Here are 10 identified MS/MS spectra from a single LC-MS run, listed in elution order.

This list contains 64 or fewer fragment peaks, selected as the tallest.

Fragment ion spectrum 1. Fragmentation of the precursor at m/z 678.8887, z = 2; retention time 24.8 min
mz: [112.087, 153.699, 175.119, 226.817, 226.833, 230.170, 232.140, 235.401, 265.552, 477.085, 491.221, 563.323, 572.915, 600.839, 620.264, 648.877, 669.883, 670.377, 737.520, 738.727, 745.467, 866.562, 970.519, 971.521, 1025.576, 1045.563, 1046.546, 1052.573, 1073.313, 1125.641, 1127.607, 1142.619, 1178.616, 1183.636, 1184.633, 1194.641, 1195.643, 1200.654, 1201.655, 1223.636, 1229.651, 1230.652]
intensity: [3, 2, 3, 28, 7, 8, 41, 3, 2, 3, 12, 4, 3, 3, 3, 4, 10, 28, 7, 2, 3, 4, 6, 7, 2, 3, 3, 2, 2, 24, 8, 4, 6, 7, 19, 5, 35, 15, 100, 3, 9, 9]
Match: [TMTpro]-K[TMTpro]EGSDGR
ID confidence: high
Modified residues: a TMTpro tag on the N-terminus and a TMTpro tag on K1 | Calculated mass: 1355.7654 Da | Backbone bonds with an ion: 4 of 6
What each peak is: 112.087 [imm. R-NH3], 175.119 [y(1)], 232.140 [y(2)], 491.221 [y(5)], 563.323 [b(5)++], 620.264 [y(6)], 669.883 [p-H2O++], 670.377 [p-NH3++], 737.520 [b(1)], 866.562 [b(2)], 1125.641 [b(5)]

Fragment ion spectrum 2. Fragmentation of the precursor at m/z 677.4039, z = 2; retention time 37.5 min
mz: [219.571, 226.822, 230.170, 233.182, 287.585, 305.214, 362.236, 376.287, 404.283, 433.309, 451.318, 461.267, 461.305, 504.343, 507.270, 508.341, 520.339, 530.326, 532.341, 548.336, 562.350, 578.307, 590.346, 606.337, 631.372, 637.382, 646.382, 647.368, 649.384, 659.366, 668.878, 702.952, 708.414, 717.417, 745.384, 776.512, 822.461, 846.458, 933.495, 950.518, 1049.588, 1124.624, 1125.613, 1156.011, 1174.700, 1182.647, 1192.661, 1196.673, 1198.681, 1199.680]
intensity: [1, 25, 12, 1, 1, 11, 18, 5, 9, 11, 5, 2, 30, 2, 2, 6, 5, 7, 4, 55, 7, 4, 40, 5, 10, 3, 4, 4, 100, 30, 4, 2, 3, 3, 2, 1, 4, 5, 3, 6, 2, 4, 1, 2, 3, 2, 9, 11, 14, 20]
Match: [TMTpro]-VQNAEGK[TMTpro]
ID confidence: high
Modified residues: a TMTpro tag on the N-terminus and a TMTpro tag on K7 | Calculated mass: 1352.7909 Da | Backbone bonds with an ion: 6 of 6
What each peak is: 305.214 [cleaved tag], 376.287 [a(1)], 404.283 [b(1)], 433.309 [y(1)-H2O], 451.318 [y(1)], 504.343 [a(2)], 508.341 [y(2)], 532.341 [b(2)], 637.382 [y(3)], 646.382 [b(3)], 668.878 [p-NH3++], 708.414 [y(4)], 717.417 [b(4)], 822.461 [y(5)], 846.458 [b(5)], 933.495 [y(6)-NH3], 950.518 [y(6)]

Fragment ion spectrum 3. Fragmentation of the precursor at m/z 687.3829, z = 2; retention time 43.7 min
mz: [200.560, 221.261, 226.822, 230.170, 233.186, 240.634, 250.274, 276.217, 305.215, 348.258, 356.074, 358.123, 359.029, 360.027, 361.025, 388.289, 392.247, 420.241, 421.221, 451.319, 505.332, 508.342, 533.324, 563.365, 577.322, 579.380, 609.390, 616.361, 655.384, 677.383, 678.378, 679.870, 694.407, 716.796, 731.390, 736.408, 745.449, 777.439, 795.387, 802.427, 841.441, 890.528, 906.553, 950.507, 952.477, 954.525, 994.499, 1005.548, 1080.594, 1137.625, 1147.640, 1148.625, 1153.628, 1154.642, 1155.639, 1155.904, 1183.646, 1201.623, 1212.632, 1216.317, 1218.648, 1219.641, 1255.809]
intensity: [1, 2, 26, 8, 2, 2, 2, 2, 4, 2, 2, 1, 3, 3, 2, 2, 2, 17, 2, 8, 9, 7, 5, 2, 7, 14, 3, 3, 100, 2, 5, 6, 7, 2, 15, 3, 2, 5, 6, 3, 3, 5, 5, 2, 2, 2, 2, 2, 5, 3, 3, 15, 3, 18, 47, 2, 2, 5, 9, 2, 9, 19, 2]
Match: [TMTpro]-DIM[Oxidation]DAGK[TMTpro]
ID confidence: very high
Modified residues: a TMTpro tag on the N-terminus, oxidation on M3 and a TMTpro tag on K7 | Calculated mass: 1372.7517 Da | Backbone bonds with an ion: 6 of 6
What each peak is: 305.215 [cleaved tag], 392.247 [a(1)], 420.241 [b(1)], 421.221 [y(5)++], 451.319 [y(1)], 505.332 [a(2)], 508.342 [y(2)], 533.324 [b(2)], 579.380 [y(3)], 616.361 [b(3)-CH4SO], 655.384 [p-CH4SO++], 677.383 [y(4)-NH3], 678.378 [p-H2O++], 694.407 [y(4)], 731.390 [b(4)-CH4SO], 777.439 [y(5)-CH4SO], 795.387 [b(4)], 802.427 [b(5)-CH4SO], 841.441 [y(5)], 890.528 [y(6)-CH4SO], 954.525 [y(6)]

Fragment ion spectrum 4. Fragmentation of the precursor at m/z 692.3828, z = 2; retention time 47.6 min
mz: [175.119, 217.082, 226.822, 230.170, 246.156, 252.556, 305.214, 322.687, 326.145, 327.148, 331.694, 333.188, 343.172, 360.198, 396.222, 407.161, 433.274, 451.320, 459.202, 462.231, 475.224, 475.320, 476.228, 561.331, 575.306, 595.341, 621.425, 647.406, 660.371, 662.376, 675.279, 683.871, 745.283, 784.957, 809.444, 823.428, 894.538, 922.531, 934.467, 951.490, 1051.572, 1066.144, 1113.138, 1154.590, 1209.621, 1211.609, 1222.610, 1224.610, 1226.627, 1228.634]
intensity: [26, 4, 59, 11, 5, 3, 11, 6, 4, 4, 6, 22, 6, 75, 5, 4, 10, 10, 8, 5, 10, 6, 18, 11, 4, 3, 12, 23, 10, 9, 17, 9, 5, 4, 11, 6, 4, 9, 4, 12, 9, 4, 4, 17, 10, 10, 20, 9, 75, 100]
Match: [TMTpro]-QQTFIESAR
ID confidence: very high
Modified residues: a TMTpro tag on the N-terminus | Calculated mass: 1382.7479 Da | Backbone bonds with an ion: 8 of 8
What each peak is: 175.119 [y(1)], 246.156 [y(2)], 305.214 [cleaved tag], 333.188 [y(3)], 433.274 [b(1)], 462.231 [y(4)], 561.331 [b(2)], 575.306 [y(5)], 662.376 [b(3)], 683.871 [p-NH3++], 809.444 [b(4)], 823.428 [y(7)], 894.538 [a(5)], 922.531 [b(5)], 934.467 [y(8)-NH3], 951.490 [y(8)], 1051.572 [b(6)]

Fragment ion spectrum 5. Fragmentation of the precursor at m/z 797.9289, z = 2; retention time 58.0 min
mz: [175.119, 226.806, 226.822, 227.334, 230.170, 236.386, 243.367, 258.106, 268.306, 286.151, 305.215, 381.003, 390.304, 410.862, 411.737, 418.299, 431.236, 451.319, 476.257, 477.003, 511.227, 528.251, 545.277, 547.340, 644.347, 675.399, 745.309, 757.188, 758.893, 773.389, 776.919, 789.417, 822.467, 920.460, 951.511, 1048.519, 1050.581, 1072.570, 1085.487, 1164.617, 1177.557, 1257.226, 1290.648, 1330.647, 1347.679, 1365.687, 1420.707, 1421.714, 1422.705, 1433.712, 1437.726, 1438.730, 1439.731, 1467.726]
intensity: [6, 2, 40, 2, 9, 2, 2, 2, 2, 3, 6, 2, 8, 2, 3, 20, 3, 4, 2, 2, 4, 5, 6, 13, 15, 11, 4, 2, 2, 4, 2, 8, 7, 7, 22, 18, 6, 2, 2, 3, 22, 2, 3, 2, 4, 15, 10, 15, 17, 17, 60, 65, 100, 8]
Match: [TMTpro]-LEQFEVNQQR
ID confidence: very high
Modified residues: a TMTpro tag on the N-terminus | Calculated mass: 1593.8436 Da | Backbone bonds with an ion: 8 of 9
What each peak is: 175.119 [y(1)], 286.151 [y(2)-NH3], 305.215 [cleaved tag], 390.304 [a(1)], 418.299 [b(1)], 431.236 [y(3)], 528.251 [y(4)-NH3], 545.277 [y(4)], 547.340 [b(2)], 644.347 [y(5)], 675.399 [b(3)], 773.389 [y(6)], 789.417 [p-NH3++], 822.467 [b(4)], 920.460 [y(7)], 951.511 [b(5)], 1048.519 [y(8)], 1050.581 [b(6)], 1164.617 [b(7)], 1177.557 [y(9)]

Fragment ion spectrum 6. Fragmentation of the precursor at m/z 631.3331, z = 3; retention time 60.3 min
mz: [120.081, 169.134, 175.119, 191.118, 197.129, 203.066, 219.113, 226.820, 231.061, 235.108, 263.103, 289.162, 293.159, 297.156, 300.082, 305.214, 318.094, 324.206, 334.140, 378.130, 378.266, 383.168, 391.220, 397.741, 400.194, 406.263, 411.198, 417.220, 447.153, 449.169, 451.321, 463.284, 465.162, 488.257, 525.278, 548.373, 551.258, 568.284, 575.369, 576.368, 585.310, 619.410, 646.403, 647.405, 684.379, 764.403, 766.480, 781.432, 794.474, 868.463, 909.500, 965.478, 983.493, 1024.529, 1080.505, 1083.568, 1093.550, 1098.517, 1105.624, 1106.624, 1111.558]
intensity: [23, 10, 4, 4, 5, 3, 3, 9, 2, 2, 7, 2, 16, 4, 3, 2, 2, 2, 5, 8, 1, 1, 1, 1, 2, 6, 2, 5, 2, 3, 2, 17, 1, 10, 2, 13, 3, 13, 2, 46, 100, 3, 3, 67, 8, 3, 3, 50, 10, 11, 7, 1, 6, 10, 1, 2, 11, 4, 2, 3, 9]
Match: [TMTpro]-TGIAFDDSPVPAQNR
ID confidence: very high
Modified residues: a TMTpro tag on the N-terminus | Calculated mass: 1890.9760 Da | Backbone bonds with an ion: 14 of 14
What each peak is: 120.081 [imm. F], 169.134 [internal PV-CO], 175.119 [y(1)], 191.118 [internal AF-CO], 197.129 [internal PV], 203.066 [internal DS], 219.113 [internal AF], 231.061 [internal DD], 235.108 [internal FD-CO], 263.103 [internal FD], 289.162 [y(2)], 293.159 [y(5)++], 297.156 [internal PAQ], 300.082 [internal DDS-H2O], 305.214 [cleaved tag], 318.094 [internal DDS], 334.140 [internal AFD], 378.130 [internal FDD], 378.266 [a(1)], 391.220 [y(7)++], 400.194 [y(3)-NH3], 406.263 [b(1)], 411.198 [internal PAQN], 417.220 [y(3)], 449.169 [internal AFDD], 463.284 [b(2)], 465.162 [internal FDDS], 488.257 [y(4)], 548.373 [a(3)], 568.284 [y(5)-NH3], 576.368 [b(3)], 585.310 [y(5)], 619.410 [a(4)], 647.405 [b(4)], 684.379 [y(6)], 764.403 [y(7)-NH3], 766.480 [a(5)], 781.432 [y(7)], 794.474 [b(5)], 868.463 [y(8)], 909.500 [b(6)], 965.478 [y(9)-H2O], 983.493 [y(9)], 1024.529 [b(7)], 1080.505 [y(10)-H2O], 1083.568 [a(8)], 1093.550 [b(8)-H2O], 1098.517 [y(10)], 1111.558 [b(8)]

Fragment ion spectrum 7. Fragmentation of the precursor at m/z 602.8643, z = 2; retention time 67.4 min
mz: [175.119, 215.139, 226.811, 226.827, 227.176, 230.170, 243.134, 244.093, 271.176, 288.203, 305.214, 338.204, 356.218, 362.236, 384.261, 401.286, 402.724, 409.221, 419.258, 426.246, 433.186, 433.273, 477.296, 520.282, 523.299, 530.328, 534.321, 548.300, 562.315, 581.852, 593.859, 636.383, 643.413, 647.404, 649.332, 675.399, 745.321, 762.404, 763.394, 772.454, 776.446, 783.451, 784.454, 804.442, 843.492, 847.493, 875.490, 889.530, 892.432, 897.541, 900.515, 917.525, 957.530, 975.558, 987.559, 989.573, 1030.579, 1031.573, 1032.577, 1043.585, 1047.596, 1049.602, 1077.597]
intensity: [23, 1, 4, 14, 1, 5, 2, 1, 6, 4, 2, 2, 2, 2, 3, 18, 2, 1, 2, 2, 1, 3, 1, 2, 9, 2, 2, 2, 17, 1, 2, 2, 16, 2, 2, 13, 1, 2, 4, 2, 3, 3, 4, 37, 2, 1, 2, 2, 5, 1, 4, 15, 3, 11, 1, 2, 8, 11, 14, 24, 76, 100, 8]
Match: [TMTpro]-GAELELLR
ID confidence: very high
Modified residues: a TMTpro tag on the N-terminus | Calculated mass: 1203.7148 Da | Backbone bonds with an ion: 7 of 7
What each peak is: 175.119 [y(1)], 271.176 [y(2)-NH3], 288.203 [y(2)], 305.214 [cleaved tag], 338.204 [internal LEL-H2O], 356.218 [internal LEL], 362.236 [b(1)], 384.261 [y(3)-NH3], 401.286 [y(3)], 433.273 [b(2)], 530.328 [y(4)], 534.321 [a(3)], 562.315 [b(3)], 593.859 [p-H2O++], 643.413 [y(5)], 647.404 [a(4)], 675.399 [b(4)], 772.454 [y(6)], 776.446 [a(5)], 804.442 [b(5)], 843.492 [y(7)], 889.530 [a(6)], 917.525 [b(6)]

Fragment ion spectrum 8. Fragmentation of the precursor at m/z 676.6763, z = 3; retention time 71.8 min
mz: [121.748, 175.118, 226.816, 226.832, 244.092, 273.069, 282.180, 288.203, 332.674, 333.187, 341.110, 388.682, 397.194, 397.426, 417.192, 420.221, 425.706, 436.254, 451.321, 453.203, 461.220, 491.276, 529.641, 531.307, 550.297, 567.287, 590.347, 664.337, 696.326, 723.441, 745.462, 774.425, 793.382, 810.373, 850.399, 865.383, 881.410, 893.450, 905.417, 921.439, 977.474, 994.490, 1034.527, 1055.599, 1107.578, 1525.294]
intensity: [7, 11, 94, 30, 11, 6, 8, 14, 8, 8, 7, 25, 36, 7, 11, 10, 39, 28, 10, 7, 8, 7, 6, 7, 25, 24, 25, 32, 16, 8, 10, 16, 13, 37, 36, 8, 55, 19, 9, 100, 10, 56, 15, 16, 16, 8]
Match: [TMTpro]-MNNEGAILANEFSASR
ID confidence: very high
Modified residues: a TMTpro tag on the N-terminus | Calculated mass: 2027.0067 Da | Backbone bonds with an ion: 14 of 15
What each peak is: 175.118 [y(1)], 244.092 [internal NE], 333.187 [y(3)], 420.221 [y(4)], 436.254 [b(1)], 550.297 [b(2)], 567.287 [y(5)], 664.337 [b(3)], 696.326 [y(6)], 793.382 [b(4)], 810.373 [y(7)], 850.399 [b(5)], 881.410 [y(8)], 893.450 [a(6)], 921.439 [b(6)], 977.474 [y(9)-NH3], 994.490 [y(9)], 1034.527 [b(7)], 1107.578 [y(10)]

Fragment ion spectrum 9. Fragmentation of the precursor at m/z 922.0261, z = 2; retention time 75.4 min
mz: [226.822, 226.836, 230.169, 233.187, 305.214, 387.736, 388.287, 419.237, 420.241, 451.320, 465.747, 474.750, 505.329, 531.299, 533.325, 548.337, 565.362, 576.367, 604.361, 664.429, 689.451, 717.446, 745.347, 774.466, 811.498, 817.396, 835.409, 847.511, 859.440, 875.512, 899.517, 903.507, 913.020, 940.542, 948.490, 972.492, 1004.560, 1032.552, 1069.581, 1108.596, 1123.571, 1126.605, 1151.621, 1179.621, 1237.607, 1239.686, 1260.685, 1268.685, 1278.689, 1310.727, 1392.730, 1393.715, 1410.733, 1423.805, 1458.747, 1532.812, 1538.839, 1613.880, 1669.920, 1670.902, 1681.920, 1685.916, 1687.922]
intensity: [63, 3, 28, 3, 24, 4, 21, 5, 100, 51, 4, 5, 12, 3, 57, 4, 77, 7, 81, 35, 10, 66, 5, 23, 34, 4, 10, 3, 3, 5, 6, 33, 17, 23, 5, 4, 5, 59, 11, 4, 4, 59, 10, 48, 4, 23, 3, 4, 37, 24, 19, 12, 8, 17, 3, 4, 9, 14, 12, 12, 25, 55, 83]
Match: [TMTpro]-DIALGEEFVNK[TMTpro]
ID confidence: very high
Modified residues: a TMTpro tag on the N-terminus and a TMTpro tag on K11 | Calculated mass: 1842.0384 Da | Backbone bonds with an ion: 10 of 10
What each peak is: 305.214 [cleaved tag], 420.241 [b(1)], 451.320 [y(1)], 505.329 [a(2)], 533.325 [b(2)], 548.337 [y(2)-NH3], 565.362 [y(2)], 576.367 [a(3)], 604.361 [b(3)], 664.429 [y(3)], 689.451 [a(4)], 717.446 [b(4)], 774.466 [b(5)], 811.498 [y(4)], 875.512 [a(6)], 903.507 [b(6)], 913.020 [p-H2O++], 940.542 [y(5)], 1004.560 [a(7)], 1032.552 [b(7)], 1069.581 [y(6)], 1108.596 [y(7)-H2O], 1126.605 [y(7)], 1151.621 [a(8)], 1179.621 [b(8)], 1239.686 [y(8)], 1260.685 [b(9)-H2O], 1278.689 [b(9)], 1310.727 [y(9)], 1392.730 [b(10)], 1423.805 [y(10)]

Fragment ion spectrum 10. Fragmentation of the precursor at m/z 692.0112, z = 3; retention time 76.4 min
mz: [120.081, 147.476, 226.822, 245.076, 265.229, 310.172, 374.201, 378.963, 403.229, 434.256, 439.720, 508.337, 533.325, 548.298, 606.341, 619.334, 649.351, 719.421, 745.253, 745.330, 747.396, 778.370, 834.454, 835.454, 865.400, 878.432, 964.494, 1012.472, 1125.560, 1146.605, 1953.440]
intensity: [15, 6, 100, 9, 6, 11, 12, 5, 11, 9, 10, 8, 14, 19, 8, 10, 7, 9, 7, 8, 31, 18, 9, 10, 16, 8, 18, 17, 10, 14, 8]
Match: [TMTpro]-ENAQMALFSPYDVER
ID confidence: very high
Modified residues: a TMTpro tag on the N-terminus | Calculated mass: 2073.0162 Da | Backbone bonds with an ion: 10 of 14
What each peak is: 120.081 [imm. F], 403.229 [y(3)], 434.256 [b(1)], 548.298 [b(2)], 619.334 [b(3)], 747.396 [b(4)], 778.370 [y(6)], 865.400 [y(7)], 878.432 [b(5)], 1012.472 [y(8)], 1125.560 [y(9)]

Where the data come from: For digestion, trypsin was used. Instrument = Orbitrap Fusion Lumos.